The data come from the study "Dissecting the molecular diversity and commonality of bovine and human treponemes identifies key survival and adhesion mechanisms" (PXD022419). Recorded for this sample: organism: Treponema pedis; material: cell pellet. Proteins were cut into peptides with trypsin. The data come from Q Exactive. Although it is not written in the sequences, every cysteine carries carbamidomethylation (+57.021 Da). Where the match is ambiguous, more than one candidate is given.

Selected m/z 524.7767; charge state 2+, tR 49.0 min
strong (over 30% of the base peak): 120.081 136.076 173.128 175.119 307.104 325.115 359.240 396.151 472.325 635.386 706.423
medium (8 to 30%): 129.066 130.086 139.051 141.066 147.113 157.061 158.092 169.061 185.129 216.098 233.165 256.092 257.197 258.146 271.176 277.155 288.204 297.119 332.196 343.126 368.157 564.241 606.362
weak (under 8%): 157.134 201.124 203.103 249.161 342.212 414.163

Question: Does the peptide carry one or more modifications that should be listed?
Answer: Yes, the following: cyclisation to pyroglutamate on the N-terminus.

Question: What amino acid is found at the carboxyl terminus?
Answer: Arginine [R].

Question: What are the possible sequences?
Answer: {"[-17.0265]-QGSSAYLALR": 0.99}

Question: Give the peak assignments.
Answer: 136.08 imm(Y), 141.07 a2, 157.13 int(LA-CO), 158.09 y1-NH3, 169.06 b2, 175.12 y1, 185.13 int(LA), 249.16 int(YL-CO), 256.09 b3, 271.18 y2-NH3, 277.16 int(YL), 288.20 y2, 325.12 b4-H2O, 342.21 y3-NH3, 343.13 b4, 359.24 y3, 396.15 b5-H2O, 414.16 b5, 472.33 y4, 635.39 y5, 706.42 y6

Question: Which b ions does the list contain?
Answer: b2, b3, b4 and b5.

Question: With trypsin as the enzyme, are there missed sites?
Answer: No site was missed.

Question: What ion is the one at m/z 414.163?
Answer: Assignment for m/z 414.163: b5, i.e. the first 5 residues (QGSSA), charge 1+.

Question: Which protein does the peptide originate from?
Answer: Zn-dependent protease (TPE_1903, S5ZP27, Treponema pedis), residues 250 to 259.